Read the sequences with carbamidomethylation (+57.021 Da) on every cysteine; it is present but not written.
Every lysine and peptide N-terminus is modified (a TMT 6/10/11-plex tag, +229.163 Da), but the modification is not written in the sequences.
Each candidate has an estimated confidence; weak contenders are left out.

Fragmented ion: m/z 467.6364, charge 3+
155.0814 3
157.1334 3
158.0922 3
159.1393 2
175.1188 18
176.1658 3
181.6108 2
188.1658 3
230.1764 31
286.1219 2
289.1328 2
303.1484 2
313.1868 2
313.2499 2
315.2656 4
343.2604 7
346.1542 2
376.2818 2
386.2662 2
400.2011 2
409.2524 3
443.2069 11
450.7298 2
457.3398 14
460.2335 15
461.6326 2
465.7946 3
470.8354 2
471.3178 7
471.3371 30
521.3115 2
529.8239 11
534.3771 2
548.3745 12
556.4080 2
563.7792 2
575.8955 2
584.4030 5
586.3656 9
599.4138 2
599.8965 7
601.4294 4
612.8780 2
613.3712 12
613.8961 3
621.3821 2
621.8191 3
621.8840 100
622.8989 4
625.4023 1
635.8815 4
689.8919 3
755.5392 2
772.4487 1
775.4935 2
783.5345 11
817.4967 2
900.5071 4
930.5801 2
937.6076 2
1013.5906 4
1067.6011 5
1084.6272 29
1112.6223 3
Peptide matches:
#1 LQLKPGMR (99%)
Mods: only the fixed ones; Precursor mass error: +9.6 ppm; Backbone bonds with an ion: 6 of 7; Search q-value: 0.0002; Protein: Cyclopropane-fatty-acyl-phospholipid synthase (cfa, P0A9H7); Residues: 163-170; Taxon: Escherichia coli; Measured neutral mass: 1399.887 Da; Order not shown by the fragments: P5-G6
Peaks accounted for: y1-NH3 (158.09), y1 (175.12), internal-PGM (286.12), y2-NH3 (289.13), a1 (315.27), b1 (343.26), y3-NH3 (346.15), y5^2 (409.25), y4-NH3 (443.21), y4 (460.23), p-H2O^3 (461.63), y6^2 (465.79), b2 (471.32), b4^2 (471.34), y7-NH3^2 (521.31), y7^2 (529.82), b6^2 (548.37), a3 (556.41), b3 (584.40), internal-QLK (599.41), b7^2 (613.90), y5 (817.50), y6 (930.58)

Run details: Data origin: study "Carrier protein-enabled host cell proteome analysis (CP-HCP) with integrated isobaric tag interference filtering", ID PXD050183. Taxonomy: Escherichia coli. The sample: strain: DH5-alpha; material: cell lysate digest; medium: LB broth. Cleavage enzyme: trypsin. Data were collected with HCD fragmentation on Orbitrap Fusion.